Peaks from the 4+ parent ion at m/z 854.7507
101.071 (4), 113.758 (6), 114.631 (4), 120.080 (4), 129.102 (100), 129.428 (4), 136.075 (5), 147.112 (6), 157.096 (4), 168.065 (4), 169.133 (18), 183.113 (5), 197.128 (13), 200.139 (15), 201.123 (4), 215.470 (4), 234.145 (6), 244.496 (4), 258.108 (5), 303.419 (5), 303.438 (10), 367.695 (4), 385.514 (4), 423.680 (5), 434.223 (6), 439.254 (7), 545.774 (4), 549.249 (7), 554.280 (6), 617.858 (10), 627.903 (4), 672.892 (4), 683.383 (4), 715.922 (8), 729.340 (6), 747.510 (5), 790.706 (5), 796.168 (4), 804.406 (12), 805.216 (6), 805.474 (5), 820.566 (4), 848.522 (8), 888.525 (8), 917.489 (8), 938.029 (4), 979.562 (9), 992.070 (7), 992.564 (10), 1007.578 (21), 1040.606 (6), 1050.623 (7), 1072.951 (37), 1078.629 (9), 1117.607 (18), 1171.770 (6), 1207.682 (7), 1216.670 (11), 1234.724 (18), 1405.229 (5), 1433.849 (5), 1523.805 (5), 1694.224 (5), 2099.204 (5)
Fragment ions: immonium Q 101.071 | y(1)-18 129.102 | y(1) 147.112 | b(2)-17 183.113 | b(2) 200.139 | y(2) 234.145 | y(4) 434.223 | PVLE internal 439.254 | y(5) 549.249 | PVLED internal 554.280 | y(13)(2+) 672.892 | y(8) 804.406 | y(25)(3+) 888.525 | y(9) 917.489 | y(19)(2+) 992.070 | y(19)(2+) iso1 992.564 | y(28)(3+) 1007.578 | y(29)(3+) 1040.606 | y(30)(3+) 1072.951 | y(11) 1117.607 | b(11) 1207.682 | y(12) 1216.670 | b(13) 1433.849
Interpretation: AKPVLEDLRQGLLPVLESLKVSILAAIDEASK, probability 0.90
Calculated monoisotopic mass: 3414.9702 Da
Precursor mass error: +1.0 ppm
Intensity explained: 56%
Cleavages seen: 15 of 31
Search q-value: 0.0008
Species: Bos taurus
Precursor neutral mass: 3414.974 Da

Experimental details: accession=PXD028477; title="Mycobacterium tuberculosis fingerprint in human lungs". The study's record names Homo sapiens and Mycobacterium tuberculosis H37Rv. Conditions of this sample: material: exhaled breath condensate; extract: total protein, trypsin digest. enzyme=trypsin. The instrument in this experiment was Q Exactive HF-X.